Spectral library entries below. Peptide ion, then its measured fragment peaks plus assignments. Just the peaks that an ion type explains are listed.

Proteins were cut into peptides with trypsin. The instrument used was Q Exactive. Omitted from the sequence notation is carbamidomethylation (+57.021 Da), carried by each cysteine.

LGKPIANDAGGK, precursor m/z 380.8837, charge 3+
<peaks>
101.108 [3] [imm. K]
129.102 [100] [y1-H2O]
130.086 [14] [y1-NH3]
143.118 [15] [a2]
147.113 [24] [y1]
171.113 [3] [b2]
186.124 [8] [y2-H2O]
204.135 [13] [y2]
261.157 [9] [y3]
332.194 [11] [y4]
339.238 [17] [internal-KPI]
421.721 [7] [y9++]
447.218 [6] [y5]
511.251 [2] [internal-PIAND]
632.297 [9] [y7]
842.435 [10] [y9]
</peaks>
Confidence: 99%

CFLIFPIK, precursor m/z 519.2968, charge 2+
<peaks>
120.082 [35] [imm. F]
129.102 [28] [y1-H2O]
130.086 [12] [y1-NH3]
133.043 [30] [a1]
147.113 [38] [y1]
260.197 [7] [y2]
280.111 [100] [a2]
308.105 [27] [b2]
357.249 [82] [y3]
421.191 [23] [b3]
504.316 [31] [y4]
617.401 [9] [y5]
730.485 [35] [y6]
</peaks>
Confidence: 99%